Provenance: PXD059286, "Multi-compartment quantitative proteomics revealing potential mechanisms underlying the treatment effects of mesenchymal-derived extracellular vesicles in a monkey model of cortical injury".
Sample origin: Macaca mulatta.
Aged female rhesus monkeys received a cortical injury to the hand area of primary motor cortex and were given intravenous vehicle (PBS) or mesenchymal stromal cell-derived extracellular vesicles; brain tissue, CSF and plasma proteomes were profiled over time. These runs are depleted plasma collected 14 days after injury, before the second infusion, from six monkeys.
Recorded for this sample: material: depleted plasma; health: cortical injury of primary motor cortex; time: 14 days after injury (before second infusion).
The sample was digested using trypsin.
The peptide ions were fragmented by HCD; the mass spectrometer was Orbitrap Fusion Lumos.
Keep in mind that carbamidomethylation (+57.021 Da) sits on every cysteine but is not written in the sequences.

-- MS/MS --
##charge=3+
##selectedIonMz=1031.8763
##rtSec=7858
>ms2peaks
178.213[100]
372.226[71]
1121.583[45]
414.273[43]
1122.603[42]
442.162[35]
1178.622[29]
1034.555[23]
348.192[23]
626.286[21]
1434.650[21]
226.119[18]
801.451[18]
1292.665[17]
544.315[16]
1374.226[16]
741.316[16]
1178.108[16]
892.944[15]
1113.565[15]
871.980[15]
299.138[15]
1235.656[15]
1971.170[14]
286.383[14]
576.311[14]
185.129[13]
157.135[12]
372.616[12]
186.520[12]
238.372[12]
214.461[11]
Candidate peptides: {"ALYYDLISSPDIHGTYKELLGTVTAPQK": "90%"}
Explained intensity: 39%; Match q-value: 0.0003
Fragment ions: 157.135 -> a2+; 185.129 -> b2+; 348.192 -> b3+; 372.226 -> y3+; 442.162 -> int. YYD; 544.315 -> y5+; 626.286 -> b5+; 801.451 -> y8+; 871.980 -> y16++; 1034.555 -> y19++; 1121.583 -> y21++